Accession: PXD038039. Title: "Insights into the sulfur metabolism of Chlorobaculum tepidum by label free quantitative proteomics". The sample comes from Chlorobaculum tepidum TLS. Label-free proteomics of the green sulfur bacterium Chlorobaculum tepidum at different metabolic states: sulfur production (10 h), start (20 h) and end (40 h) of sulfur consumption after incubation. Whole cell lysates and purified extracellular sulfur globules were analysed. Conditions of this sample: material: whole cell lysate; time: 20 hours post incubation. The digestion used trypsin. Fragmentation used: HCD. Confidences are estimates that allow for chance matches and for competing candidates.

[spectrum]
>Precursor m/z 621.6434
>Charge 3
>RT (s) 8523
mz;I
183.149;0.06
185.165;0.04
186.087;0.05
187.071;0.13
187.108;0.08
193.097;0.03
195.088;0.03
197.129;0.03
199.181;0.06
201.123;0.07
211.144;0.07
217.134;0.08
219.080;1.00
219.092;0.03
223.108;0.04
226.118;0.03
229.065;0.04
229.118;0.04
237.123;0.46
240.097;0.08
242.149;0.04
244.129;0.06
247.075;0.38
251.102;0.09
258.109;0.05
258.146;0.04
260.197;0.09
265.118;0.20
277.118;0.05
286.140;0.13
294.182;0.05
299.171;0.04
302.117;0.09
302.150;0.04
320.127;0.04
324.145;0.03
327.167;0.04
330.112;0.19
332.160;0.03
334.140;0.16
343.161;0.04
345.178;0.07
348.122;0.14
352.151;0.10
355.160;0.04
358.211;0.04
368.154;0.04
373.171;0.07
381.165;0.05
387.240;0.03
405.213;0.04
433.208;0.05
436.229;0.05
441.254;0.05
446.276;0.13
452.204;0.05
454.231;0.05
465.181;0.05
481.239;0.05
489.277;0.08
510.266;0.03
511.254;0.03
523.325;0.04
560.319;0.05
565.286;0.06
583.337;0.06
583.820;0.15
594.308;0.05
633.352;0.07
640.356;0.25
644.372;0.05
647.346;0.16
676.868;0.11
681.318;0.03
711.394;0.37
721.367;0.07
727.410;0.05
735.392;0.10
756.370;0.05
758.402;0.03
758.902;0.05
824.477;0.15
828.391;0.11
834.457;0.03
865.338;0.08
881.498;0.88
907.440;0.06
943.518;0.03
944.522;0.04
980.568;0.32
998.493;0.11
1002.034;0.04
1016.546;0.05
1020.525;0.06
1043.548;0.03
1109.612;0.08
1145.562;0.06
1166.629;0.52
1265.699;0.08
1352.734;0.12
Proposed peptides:
- DMTYSVGEVGLAGHWLK 99%
PTMs: none | Elemental formula: C84H127N21O25S | Mass error: +2.7 ppm | Explained intensity: 72% | Source protein: Sulfide-quinone reductase, putative (CT0117, Q8KG51) | Protein positions: 447-463 | Stretches of unproven order: D1-M2, L16-K17
Fragment matches:
219.08 → a2
881.50 → y8
1166.63 → y11
237.12 → internal-TY-CO
247.08 → b2
711.39 → y6
980.57 → y9
640.36 → y5
265.12 → internal-TY
330.11 → b3-H2O
334.14 → internal-TYS-H2O
583.82 → y11++
824.48 → y7
348.12 → b3
286.14 → internal-VGE
446.28 → y3
187.07 → internal-GE
1352.73 → y13
676.87 → y13++
352.15 → internal-TYS
251.10 → internal-YS
260.20 → y2
865.34 → b8-H2O
1265.70 → y12
187.11 → internal-SV
1109.61 → y10
633.35 → y12++
373.17 → internal-SVGE
201.12 → internal-EV-CO
583.34 → y4
244.13 → internal-SVG
452.20 → internal-AGHW
758.90 → y14++ M+1
441.25 → y8++
381.17 → internal-GHW
229.07 → b2-H2O
223.11 → internal-YS-CO
320.13 → a3
299.17 → internal-GLAG
343.16 → internal-GEVG
229.12 → internal-EV
242.15 → internal-GLA
226.12 → internal-SVG-H2O
324.15 → internal-HW
195.09 → internal-GH
758.40 → y14++